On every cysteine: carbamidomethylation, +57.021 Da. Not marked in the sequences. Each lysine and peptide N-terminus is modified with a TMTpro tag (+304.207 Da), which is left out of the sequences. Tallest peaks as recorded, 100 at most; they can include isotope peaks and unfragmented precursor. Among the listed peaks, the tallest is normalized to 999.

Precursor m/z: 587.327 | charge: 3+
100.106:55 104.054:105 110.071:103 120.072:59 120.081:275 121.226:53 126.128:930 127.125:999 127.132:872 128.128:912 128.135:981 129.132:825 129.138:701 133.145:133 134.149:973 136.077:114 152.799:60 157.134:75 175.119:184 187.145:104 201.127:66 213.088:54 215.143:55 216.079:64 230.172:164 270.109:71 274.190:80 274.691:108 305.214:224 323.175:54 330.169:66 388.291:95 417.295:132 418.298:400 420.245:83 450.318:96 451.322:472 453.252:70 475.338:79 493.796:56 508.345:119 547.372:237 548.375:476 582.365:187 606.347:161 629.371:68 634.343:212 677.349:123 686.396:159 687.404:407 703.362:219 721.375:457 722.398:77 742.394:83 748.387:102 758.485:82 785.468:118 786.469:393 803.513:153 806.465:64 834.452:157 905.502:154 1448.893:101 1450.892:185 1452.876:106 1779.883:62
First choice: DVDSLALCMK
How sure: 99%
Chemical formula: C63[13C]14H132N14[15N]4O23S2
Calculated monoisotopic mass: 1758.9505 Da
Matched intensity: 63%
Bonds covered: 8 of 9
Protein: Fatty-acid amide hydrolase 1 (Faah, O08914)
Observed mass: 1758.959 Da
Order taken from the database: V2-D3
Fragment matches:
104.054	Imm-M
126.128	reporter ion
127.125	reporter ion
127.132	reporter ion
128.128	reporter ion
128.135	reporter ion
129.132	reporter ion
129.138	reporter ion
133.145	reporter ion
134.149	reporter ion
305.214	intact tag
420.245	b1
451.322	y1
582.365	y2
606.347	a3
634.343	b3
703.362	b4-H2O
721.375	b4
742.394	y3
806.465	a5
834.452	b5
905.502	b6

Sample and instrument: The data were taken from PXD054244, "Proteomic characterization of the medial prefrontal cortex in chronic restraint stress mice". The sample was prepared from Mus musculus. Experimental condition: material: medial prefrontal cortex. Peptides were produced with trypsin as the protease. Instrument for these spectra: Orbitrap Fusion Lumos.